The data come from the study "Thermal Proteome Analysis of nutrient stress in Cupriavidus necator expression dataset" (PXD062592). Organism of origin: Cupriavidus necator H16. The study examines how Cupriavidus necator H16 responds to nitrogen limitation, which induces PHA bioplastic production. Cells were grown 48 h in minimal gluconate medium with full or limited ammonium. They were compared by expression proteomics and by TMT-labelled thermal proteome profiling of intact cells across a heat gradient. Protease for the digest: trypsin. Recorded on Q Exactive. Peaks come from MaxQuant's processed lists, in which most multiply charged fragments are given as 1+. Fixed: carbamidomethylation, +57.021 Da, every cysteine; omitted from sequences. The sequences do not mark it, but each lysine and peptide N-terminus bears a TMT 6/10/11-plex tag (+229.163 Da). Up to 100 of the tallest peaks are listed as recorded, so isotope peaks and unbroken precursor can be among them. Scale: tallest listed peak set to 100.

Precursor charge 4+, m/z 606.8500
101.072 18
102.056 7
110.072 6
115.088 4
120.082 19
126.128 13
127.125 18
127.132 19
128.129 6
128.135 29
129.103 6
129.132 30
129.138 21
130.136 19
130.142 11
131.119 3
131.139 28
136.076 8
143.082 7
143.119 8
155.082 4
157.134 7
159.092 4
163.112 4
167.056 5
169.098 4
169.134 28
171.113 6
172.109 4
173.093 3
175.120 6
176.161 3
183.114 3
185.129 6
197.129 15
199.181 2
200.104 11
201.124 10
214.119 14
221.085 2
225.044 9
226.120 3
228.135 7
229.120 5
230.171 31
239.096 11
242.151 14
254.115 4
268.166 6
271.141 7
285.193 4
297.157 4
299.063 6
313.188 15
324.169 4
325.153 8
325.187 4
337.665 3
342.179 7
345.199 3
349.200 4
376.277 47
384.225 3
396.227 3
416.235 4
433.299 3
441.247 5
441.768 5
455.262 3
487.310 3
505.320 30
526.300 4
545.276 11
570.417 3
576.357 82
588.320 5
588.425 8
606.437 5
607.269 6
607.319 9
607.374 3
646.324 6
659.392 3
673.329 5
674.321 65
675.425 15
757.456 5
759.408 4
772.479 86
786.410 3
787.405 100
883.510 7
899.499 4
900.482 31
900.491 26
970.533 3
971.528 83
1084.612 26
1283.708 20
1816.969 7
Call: DAQ(deam)ELLAIQAAAVQPVAEK (0.99)
Mods: deamidation on Q3; Chemical formula: C102[13C]8H184N24[15N]2O34; Monoisotopic mass: 2423.3677 Da; Explained intensity: 80%; Bond coverage: 14 of 18; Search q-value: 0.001; Source protein: Phasin (phaP1, Q0KBV4); Observed mass: 2423.371 Da; Residues whose order the peaks leave open: Q9-A10, A11-Q14
Assigned peaks: immonium Q 101.072, immonium E 102.056, internal-AA-CO 115.088, tag reporter 126.128, tag reporter 127.125, tag reporter 127.132, tag reporter 128.129, tag reporter 128.135, tag reporter 129.132, tag reporter 129.138, tag reporter 130.136, tag reporter 130.142, tag reporter 131.139, internal-AA 143.082, internal-AV-CO 143.119, internal-LA-CO 157.134, internal-PV-CO 169.134, internal-AV 171.113, internal-QA-CO 172.109, internal-LA 185.129, internal-PV 197.129, internal-QA 200.104, internal-AAA 214.119, internal-QP 226.120, internal-VQ 228.135, whole tag 230.171, internal-IQ 242.151, internal-PVA 268.166, internal-QAA 271.141, internal-AIQ 313.188, internal-VQP 325.187, internal-QAAA 342.179, b1 345.199, y1 376.277, internal-AIQA 384.225, internal-AVQP 396.227, b2 416.235, y6-H2O++ 441.768, y2-H2O 487.310, y2 505.320, b3 545.276, y3 576.357, a4 646.324, b4 674.321, y4 675.425, a5 759.408, y5 772.479, b5 787.405, y6-NH3 883.510, b6 900.491, b7 971.528, b8 1084.612, b10 1283.708